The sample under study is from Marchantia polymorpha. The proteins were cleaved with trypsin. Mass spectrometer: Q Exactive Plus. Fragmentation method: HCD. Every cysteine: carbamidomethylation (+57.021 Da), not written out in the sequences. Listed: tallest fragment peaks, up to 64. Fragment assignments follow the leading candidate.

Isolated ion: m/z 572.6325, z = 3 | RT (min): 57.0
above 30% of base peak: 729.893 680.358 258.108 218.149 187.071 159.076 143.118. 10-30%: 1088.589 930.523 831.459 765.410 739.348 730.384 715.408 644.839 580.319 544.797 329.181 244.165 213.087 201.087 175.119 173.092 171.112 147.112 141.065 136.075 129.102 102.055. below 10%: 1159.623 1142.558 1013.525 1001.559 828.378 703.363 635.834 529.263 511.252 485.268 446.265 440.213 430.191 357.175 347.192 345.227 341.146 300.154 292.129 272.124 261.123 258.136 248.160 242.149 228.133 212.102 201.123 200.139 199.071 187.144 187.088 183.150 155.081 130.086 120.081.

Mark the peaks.
147.11: y1, 218.15: y2, 347.19: y3, 703.36: y6, 831.46: y7, 930.52: y8, 1001.56: y9, 1088.59: y10, 544.80: y10++, 1159.62: y11, 580.32: y11++, 644.84: y12++, 680.36: y13++, 729.89: y14++, 765.41: y15++, 187.07: b2, 258.11: b3, 357.18: b4, 1013.53: b11, 1142.56: b12, 129.10: y1-H2O, 130.09: y1-NH3, 200.14: y2-H2O, 201.12: y2-NH3, 329.18: y3-H2O, 635.83: y12-H2O++, 159.08: a2, 143.12: internal AV-CO, 171.11: internal AV, 173.09: internal AE-CO, 201.09: internal AE, 228.13: internal QV, 242.15: internal AAV, 272.12: internal AEA, 300.15: internal VAE, 485.27: internal VKEQ, 102.06: E immonium

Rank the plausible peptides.
DAAVAEASAVKEQVEAK, 99%

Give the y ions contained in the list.
y1, y2, y3, y6, y7, y8, y9, y10, y11, y12, y13, y14 and y15.